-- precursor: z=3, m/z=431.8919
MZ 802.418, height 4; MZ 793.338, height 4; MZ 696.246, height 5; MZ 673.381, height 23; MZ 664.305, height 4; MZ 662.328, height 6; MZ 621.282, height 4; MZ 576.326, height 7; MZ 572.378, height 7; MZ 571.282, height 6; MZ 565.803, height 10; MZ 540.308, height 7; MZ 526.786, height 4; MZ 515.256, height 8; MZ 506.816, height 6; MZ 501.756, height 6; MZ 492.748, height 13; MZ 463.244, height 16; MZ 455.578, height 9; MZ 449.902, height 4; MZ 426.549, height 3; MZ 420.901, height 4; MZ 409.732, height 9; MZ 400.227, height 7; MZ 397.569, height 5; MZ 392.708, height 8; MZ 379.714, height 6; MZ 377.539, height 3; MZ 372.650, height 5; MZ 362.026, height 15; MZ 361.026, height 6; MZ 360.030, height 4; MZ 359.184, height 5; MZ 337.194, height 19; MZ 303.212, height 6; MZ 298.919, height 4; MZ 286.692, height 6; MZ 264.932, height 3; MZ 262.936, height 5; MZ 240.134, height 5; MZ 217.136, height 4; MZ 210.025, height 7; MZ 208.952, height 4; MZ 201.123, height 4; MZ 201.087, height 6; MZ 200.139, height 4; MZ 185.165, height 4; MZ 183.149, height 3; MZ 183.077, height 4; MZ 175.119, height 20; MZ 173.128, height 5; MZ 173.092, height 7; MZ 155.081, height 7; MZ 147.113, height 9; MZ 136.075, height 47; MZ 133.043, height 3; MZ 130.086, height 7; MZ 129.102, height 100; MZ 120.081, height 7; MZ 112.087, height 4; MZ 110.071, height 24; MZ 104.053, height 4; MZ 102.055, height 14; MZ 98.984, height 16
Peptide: YKEAEPLC[+57.0215]KR
Probability correct: 0.99
PTMs: carbamidomethylation on C8; Calculated mass: 1292.6547 Da; Mass error: -0.6 ppm; Measured neutral mass: 1292.654 Da; Order taken from the database: E3-A4
Annotated peaks:
mz,ion
136.075,Imm-Y
673.381,y5
175.119,y1
337.194,y5 2+
463.244,y3
102.055,Imm-E
492.748,y8-H2O 2+
565.803,y9 2+
392.708,y6-H2O 2+
576.326,y4
501.756,y8 2+
303.212,y2
621.282,b5
112.087,Imm-R-NH3
802.418,y6
133.043,Imm-C(cam)
377.539,y9 3+

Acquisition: The study's record names Homo sapiens and Mus musculus. Protease for the digest: trypsin. Run on Q Exactive.